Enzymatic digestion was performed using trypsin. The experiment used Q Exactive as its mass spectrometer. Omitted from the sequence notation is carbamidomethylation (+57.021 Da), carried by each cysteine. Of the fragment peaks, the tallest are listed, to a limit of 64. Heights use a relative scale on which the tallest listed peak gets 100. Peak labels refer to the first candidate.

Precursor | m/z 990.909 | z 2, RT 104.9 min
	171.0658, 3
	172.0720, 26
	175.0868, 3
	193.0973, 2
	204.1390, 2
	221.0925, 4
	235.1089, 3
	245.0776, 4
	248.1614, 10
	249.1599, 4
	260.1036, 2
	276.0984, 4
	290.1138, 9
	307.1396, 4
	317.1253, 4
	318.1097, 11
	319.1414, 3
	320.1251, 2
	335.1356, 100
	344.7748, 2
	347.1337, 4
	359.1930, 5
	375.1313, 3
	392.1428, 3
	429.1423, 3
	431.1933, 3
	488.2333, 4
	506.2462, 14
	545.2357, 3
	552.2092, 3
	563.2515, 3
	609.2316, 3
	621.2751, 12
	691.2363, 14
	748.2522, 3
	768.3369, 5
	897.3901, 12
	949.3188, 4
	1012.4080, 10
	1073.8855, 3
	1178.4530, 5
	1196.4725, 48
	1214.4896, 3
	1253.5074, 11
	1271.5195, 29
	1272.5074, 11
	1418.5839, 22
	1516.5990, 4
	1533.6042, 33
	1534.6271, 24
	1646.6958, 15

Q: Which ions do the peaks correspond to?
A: 248.1614 y2+, 506.2462 y4+, 621.2751 y5+, 768.3369 y6+, 897.3901 y7+, 1012.4080 y8+, 1214.4896 y9+, 1271.5195 y10+, 1418.5839 y11+, 1533.6042 y12+, 1646.6958 y13+, 172.0720 b2+, 335.1356 b3+, 563.2515 b5+, 359.1930 y3-H2O+, 488.2333 y4-H2O+, 1253.5074 y10-H2O+, 1516.5990 y12-NH3+, 317.1253 b3-H2O+, 318.1097 b3-NH3+, 431.1933 b4-NH3+, 545.2357 b5-H2O+, 1196.4725 b10-NH3+, 307.1396 a3+, 193.0973 internal GY-CO, 221.0925 internal GY, 245.0776 internal DE, 260.1036 internal GW[Oxidation], 320.1251 internal DFG, 375.1313 internal GW[Oxidation]D

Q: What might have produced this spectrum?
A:
1. NGYIDFGW[Oxidation]DEFDEETK, probability 90%

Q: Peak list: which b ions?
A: b2, b3 and b5.

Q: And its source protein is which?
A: Fucoxanthin chlorophyll a/c protein 8 (Lhcf8, B8C261, Thalassiosira pseudonana), residues 199 to 214 (shared; other genes: 2).

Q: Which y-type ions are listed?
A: y2, y4, y5, y6, y7, y8, y9, y10, y11, y12 and y13.

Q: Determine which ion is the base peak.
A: The ion b3+ gives the peak at m/z 335.1356; it corresponds to the first 3 residues (NGY), charge 1+.